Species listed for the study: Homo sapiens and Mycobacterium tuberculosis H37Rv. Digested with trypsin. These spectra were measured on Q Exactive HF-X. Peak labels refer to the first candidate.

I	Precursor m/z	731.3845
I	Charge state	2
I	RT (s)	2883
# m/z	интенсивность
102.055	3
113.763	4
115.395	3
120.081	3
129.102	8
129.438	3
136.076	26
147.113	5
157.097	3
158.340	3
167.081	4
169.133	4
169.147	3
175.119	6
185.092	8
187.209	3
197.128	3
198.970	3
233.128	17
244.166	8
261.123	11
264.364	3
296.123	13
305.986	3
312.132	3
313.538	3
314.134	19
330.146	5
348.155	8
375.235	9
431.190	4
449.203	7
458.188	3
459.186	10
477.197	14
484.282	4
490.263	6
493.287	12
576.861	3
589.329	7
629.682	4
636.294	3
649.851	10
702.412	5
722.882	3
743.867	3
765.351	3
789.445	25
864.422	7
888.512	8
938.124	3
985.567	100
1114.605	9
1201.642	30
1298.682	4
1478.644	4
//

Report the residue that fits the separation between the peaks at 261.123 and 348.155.
The distance between the peaks is 87.032, which fits the residue mass of serine (S), 87.032.

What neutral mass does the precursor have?
Neutral mass = 2 × (m/z − 1.00728) = 1460.754 Da.

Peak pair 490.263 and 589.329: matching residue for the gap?
A residue mass of 99.068, that of valine (V), matches the observed gap of 99.066.

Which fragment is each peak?
175.119,y1 +R
375.235,y3 +VT
490.263,y4 +D
589.329,y5 +V
702.412,y6 +L
789.445,y7 +S
888.512,y8 +V
985.567,y9 +P
493.287,y9++
1114.605,y10 +E
1201.642,y11 +S
1298.682,y12 +P
649.851,y12++
261.123,b2 +YP
348.155,b3 +S
477.197,b4 +E
484.282,y9-H2O++
330.146,b3-H2O
459.186,b4-H2O
233.128,a2
449.203,a4
157.097,internal PS-CO
167.081,internal PS-H2O
169.133,internal PV-CO
185.092,internal PS
197.128,internal PV
296.123,internal PSE-H2O
314.134,internal PSE
102.055,immonium E
136.076,immonium Y

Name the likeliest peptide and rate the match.
1. YPSEPVSLVDVTR | 99%